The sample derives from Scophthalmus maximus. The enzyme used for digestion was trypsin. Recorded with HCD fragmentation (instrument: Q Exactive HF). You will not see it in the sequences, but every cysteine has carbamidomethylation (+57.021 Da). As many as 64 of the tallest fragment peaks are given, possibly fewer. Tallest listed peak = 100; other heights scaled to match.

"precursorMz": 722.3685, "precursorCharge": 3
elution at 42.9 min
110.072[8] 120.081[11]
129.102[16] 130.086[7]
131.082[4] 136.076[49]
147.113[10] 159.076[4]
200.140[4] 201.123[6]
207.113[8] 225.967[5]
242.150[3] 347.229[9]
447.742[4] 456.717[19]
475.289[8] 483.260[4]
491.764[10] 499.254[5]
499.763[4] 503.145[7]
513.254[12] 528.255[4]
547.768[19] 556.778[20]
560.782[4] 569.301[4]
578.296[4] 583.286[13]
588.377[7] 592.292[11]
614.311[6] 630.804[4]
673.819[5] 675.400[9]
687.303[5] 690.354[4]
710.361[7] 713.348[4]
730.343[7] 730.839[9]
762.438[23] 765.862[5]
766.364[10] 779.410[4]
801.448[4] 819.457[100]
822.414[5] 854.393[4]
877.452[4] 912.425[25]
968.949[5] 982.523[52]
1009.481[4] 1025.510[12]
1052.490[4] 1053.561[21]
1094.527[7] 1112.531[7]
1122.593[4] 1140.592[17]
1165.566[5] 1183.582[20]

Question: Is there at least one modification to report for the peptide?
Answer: None.

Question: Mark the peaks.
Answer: 819.457 [y8] | 982.523 [y9] | 136.076 [imm Y] | 912.425 [b8] | 762.438 [y7] | 1053.561 [y10] | 556.778 [b10^2] | 1183.582 [b11] | 547.768 [b10-18^2] | 456.717 [b8^2] | 1140.592 [y11] | 129.102 [y1-18] | 583.286 [b11-18^2] | 513.254 [b9^2] | 1025.510 [b9] | 592.292 [b11^2] | 491.764 [y9^2] | 147.113 [y1] | 675.400 [y6] | 347.229 [y3] | 110.072 [imm H] | 475.289 [y4] | 588.377 [y5] | 130.086 [y1-17] | 1094.527 [b10-18] | 1112.531 [b10] | 710.361 [b6] | 201.123 [internal LS] | 673.819 [b12^2] | 1165.566 [b11-18] | 1122.593 [y11-18] | 159.076 [internal SA] | 801.448 [y8-18] | 131.082 [internal SA-28] | 242.150 [internal IQ]

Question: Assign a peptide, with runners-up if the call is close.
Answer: KHEALMSDLSAYGSSIQSLK
Chance of being right: 99%

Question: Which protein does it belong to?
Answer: Spectrin alpha chain, non-erythrocytic 1 (F2P81_016416, A0A6A4SL42), residues 1005 to 1024; number of other genes with the same peptide: 2.

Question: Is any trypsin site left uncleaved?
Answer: 1, on the C-terminal side of K1.

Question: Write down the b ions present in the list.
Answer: b6, b8, b9, b10, b11 and b12.